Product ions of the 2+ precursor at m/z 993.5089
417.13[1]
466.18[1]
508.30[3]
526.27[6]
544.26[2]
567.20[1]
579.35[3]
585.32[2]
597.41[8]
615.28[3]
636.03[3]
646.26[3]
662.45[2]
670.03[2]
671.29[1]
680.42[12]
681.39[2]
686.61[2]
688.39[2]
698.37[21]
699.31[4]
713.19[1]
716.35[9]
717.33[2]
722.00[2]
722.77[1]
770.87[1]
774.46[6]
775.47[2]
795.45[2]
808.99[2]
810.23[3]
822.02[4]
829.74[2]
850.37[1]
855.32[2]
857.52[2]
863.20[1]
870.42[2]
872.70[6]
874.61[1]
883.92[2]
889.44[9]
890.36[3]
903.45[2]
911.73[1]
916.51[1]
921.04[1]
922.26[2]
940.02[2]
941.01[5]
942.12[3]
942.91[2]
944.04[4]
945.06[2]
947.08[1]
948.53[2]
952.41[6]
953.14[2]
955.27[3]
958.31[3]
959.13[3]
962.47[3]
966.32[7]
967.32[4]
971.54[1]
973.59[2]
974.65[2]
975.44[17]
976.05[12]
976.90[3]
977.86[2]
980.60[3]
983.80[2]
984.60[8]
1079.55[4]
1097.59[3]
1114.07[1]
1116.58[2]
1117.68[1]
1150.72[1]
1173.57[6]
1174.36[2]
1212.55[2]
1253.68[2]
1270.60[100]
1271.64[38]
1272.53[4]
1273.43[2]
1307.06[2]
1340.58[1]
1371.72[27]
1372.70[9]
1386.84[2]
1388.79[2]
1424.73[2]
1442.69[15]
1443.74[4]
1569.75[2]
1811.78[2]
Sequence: ELTSLATPGQVDQTQLER (near certain)
Modified residues: none
Formula: C83H140N24O32
Matched intensity: 60%
Backbone bonds with an ion: 8 of 17
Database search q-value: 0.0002
Explained peaks: b(5)-H2O = 526.27 | b(6)-H2O = 597.41 | b(6) = 615.28 | y(11)(2+) = 636.03 | y(5) = 646.26 | b(7)-H2O = 698.37 | b(7) = 716.35 | b(7) M+1 = 717.33 | y(13)(2+) = 722.00 | y(6) = 774.46 | y(6) M+1 = 775.47 | y(15)(2+) = 822.02 | y(7) = 889.44 | y(7) M+1 = 890.36 | b(10)-H2O = 980.60 | precursor-H2O(2+) = 984.60 | b(11)-H2O = 1079.55 | b(11) = 1097.59 | y(10) = 1173.57 | y(11)-NH3 = 1253.68 | y(11) = 1270.60 | y(11) M+1 = 1271.64 | y(12) = 1371.72 | y(12) M+1 = 1372.70 | y(13) = 1442.69 | y(13) M+1 = 1443.74

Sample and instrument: Digestion enzyme: trypsin. The method of fragmentation was CID. Fragment masses are of low resolution, good to about 0.5 m/z.